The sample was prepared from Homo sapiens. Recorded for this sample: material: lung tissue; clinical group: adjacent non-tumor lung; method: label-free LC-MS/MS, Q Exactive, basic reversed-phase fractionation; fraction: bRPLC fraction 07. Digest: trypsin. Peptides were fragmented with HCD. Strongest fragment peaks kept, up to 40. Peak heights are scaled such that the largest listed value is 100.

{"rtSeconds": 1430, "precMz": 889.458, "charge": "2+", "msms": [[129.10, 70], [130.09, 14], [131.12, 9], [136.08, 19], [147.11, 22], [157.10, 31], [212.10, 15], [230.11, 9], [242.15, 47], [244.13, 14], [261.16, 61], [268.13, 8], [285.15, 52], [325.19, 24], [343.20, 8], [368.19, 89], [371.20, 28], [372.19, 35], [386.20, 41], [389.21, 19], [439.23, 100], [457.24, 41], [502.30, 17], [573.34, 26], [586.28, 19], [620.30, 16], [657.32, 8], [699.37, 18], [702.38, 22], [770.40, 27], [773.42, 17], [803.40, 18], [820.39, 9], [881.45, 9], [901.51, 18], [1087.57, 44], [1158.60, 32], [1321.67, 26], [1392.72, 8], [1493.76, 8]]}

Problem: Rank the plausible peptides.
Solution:
* (carb)-LQTAYAGEKAEAIQNK - confident, 99%

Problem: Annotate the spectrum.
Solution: a1+ at 129.10, y1-NH3+ at 130.09, immonium Y at 136.08, y1+ at 147.11, b1+ at 157.10, internal QT-H2O at 212.10, internal QT at 230.11, internal IQ at 242.15, y2-NH3+ at 244.13, y2+ at 261.16, b2-NH3+ at 268.13, b2+ at 285.15, b3-H2O+ at 368.19, y3-H2O+ at 371.20, y3-NH3+ at 372.19, b3+ at 386.20, y3+ at 389.21, b4-H2O+ at 439.23, b4+ at 457.24, y4+ at 502.30, y5+ at 573.34, b5+ at 620.30, y6+ at 702.38, y7+ at 773.42, y8+ at 901.51, y10+ at 1087.57, y11+ at 1158.60, y12+ at 1321.67, y13+ at 1392.72, y14+ at 1493.76

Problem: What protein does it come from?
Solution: Spectrin beta chain, erythrocytic (SPTB, P11277), residues 1862 to 1877.

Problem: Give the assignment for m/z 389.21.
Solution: The peak at m/z 389.21 is assigned to y3+, which represents the last 3 residues (QNK), charge 1+.

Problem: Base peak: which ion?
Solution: m/z 439.23 is labelled b4-H2O+, which refers to the first 4 residues (LQTA), charge 1+ after loss of water.

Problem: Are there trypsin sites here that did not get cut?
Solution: 1, after K9.